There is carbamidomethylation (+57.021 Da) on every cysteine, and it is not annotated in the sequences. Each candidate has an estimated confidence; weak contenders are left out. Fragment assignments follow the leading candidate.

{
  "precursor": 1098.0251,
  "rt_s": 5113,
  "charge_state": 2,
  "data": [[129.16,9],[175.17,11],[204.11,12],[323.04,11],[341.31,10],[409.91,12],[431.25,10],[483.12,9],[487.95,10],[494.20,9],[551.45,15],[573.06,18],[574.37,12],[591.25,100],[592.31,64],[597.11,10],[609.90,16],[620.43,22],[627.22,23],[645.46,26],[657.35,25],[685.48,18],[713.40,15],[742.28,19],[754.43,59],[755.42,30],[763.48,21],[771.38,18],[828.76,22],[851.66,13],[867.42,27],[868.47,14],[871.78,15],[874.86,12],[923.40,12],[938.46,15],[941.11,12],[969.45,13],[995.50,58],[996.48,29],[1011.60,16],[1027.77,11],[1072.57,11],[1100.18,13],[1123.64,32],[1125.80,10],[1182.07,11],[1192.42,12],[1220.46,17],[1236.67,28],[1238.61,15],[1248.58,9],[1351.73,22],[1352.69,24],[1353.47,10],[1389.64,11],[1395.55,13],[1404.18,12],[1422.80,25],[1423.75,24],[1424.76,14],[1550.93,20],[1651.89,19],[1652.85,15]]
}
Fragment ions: y1 +R (175.17), y4 +TSM (494.20), y5 +P (591.25), y6 +Y (754.43), y7 +L (867.42), y8 +A (938.46), y9 +G (995.50), y10 +Q (1123.64), y11 +L (1236.67), y12 +D (1351.73), y13 +A (1422.80), y14 +Q (1550.93), y15 +T (1651.89), b7 (645.46), b11 (1072.57), y5-NH3 (574.37), y7 iso1 (868.47), y9 iso1 (996.48), y15 iso1 (1652.85)
Candidates:
1. DGVGSQTQADLQGALYPTSMR	99%
PTMs: none | Calculated mass: 2194.0324 Da | Error: +1.5 ppm | From protein: FRAS1-related extracellular matrix protein 2a isoform X1 (frem2a, A0ACD6B5C5) | Species: Danio rerio | Order not shown by the fragments: D1-Q6, T18-M20

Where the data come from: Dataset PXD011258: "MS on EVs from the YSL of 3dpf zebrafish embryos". The sample derives from Danio rerio. Conditions of this sample: material: extracellular vesicles. Digestion of the proteins employed trypsin. Fragmentation: HCD; instrument: LTQ Orbitrap. Low-resolution MS/MS; allow 0.5 m/z on fragment masses.